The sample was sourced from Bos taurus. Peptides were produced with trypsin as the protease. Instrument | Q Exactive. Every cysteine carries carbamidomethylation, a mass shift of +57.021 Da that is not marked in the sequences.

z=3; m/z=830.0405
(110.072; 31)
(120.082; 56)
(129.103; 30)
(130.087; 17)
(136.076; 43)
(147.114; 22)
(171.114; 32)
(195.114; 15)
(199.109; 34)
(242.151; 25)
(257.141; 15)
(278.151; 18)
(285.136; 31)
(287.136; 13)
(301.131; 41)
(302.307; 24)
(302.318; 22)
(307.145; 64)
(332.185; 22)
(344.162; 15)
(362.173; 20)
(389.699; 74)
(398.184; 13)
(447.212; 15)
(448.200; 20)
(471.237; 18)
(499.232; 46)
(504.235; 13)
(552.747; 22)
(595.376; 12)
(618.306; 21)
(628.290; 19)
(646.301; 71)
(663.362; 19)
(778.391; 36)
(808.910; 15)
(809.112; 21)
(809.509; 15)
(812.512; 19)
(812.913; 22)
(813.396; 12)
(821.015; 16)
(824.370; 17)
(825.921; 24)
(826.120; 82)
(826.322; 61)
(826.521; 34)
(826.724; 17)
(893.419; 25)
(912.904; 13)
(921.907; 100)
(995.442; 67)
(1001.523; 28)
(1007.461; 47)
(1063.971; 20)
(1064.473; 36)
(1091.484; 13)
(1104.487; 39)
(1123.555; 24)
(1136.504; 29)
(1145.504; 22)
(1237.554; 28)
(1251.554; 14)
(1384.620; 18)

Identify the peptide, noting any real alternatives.
TPYHFPTMEFTENN[Deamidated]DRTVCK (prob. 0.99)

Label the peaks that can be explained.
110.072 [imm H], 120.082 [imm F], 129.103 [y1-H2O], 130.087 [y1-NH3], 136.076 [imm Y], 147.114 [y1], 171.114 [a2], 199.109 [b2], 257.141 [int(HF-CO)], 285.136 [int(HF)], 301.131 [int(YH)], 307.145 [y2], 332.185 [y5++], 344.162 [b3-H2O], 362.173 [b3], 389.699 [y6++], 398.184 [int(PYH)], 447.212 [y7++], 448.200 [int(YHF)], 471.237 [a4], 499.232 [b4], 504.235 [y8++], 552.747 [b9++], 618.306 [a5], 628.290 [b5-H2O], 646.301 [b5], 663.362 [y5], 778.391 [y6], 824.370 [p-NH3+++], 893.419 [y7], 912.904 [y15-H2O++], 921.907 [y15++], 995.442 [y16++], 1007.461 [y8], 1063.971 [y17++], 1064.473 [y17++ M+1], 1091.484 [b18++], 1104.487 [b9], 1136.504 [y9], 1145.504 [y18++], 1237.554 [y10], 1251.554 [b10], 1384.620 [y11]